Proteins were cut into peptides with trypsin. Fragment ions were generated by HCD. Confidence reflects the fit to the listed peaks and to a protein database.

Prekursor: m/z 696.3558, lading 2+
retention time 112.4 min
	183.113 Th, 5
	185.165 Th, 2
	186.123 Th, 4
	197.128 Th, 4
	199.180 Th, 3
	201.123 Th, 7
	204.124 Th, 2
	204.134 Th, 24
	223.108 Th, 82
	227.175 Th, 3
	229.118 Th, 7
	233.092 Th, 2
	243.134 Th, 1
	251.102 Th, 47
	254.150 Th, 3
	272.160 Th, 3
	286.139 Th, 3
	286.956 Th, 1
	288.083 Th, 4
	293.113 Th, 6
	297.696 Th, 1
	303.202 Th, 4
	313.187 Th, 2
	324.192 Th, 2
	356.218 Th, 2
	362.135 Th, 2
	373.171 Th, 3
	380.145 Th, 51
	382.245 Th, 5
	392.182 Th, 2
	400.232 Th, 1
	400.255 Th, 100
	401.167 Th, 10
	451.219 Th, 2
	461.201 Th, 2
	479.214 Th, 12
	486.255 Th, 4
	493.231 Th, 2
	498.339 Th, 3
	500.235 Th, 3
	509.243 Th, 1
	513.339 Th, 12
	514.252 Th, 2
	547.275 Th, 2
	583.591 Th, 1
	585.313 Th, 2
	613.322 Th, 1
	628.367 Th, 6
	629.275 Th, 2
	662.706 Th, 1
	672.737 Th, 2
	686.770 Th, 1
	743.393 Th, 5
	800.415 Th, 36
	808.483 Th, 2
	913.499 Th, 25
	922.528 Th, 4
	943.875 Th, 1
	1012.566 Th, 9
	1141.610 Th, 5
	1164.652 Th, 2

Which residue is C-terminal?
Lysine (K).

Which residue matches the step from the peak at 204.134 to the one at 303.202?
The spacing of 99.068 matches valine (V), whose residue mass is 99.068.

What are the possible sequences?
1. SYEVLGDDIPVGK: 99%

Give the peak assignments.
y2-H2O at 186.123; internal-PV at 197.128; internal-EV-CO at 201.123; y2 at 204.134; a2 at 223.108; internal-EV at 229.118; b2-H2O at 233.092; b2 at 251.102; internal-PVG at 254.150; internal-LGD at 286.139; internal-GDD at 288.083; internal-YE at 293.113; y3 at 303.202; b3-H2O at 362.135; b3 at 380.145; y4-H2O at 382.245; internal-YEV at 392.182; y4 at 400.255; internal-LGDD at 401.167; a4 at 451.219; b4-H2O at 461.201; b4 at 479.214; y5 at 513.339; y6 at 628.367; y7 at 743.393; y8 at 800.415; y9 at 913.499; y10 at 1012.566; y11 at 1141.610

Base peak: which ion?
Ion y4 is the peak at m/z 400.255: the last 4 residues (PVGK), charge 1+.